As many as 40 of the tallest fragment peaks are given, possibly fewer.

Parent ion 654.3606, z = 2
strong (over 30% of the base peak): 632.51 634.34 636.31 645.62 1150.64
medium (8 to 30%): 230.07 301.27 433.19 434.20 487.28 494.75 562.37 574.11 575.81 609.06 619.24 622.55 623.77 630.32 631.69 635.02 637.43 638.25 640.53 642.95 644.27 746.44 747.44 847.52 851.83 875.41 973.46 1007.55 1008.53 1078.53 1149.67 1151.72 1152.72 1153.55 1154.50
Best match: [TMT6plex]-AC[Carbamidomethyl]TGQQGK[TMT6plex] - 0.99
Modified residues: a TMT 6/10/11-plex tag on the N-terminus, carbamidomethylation on C2 and a TMT 6/10/11-plex tag on K8 | Error: -0.2 ppm | Cleavages seen: 6 of 7 | Taxon: Homo sapiens | Measured neutral mass: 1306.707 Da | Order taken from the database: G7-K8
Assigned peaks: prec-H2O(2+) 645.62, b5 747.44, y6 847.52, a2 or y2 433.19, y7 1007.55, y5 746.44, b6 875.41, b1 301.27, b4 619.24, b3 562.37

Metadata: Biological source: Homo sapiens. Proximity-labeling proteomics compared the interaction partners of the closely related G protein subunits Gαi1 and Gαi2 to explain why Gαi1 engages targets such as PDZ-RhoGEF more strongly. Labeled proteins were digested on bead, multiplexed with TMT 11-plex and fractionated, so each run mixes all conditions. Proteins were digested with trypsin. The instrument in this experiment was Orbitrap Fusion; ions were fragmented by CID. The fragment scans are low resolution (about ±0.5 m/z).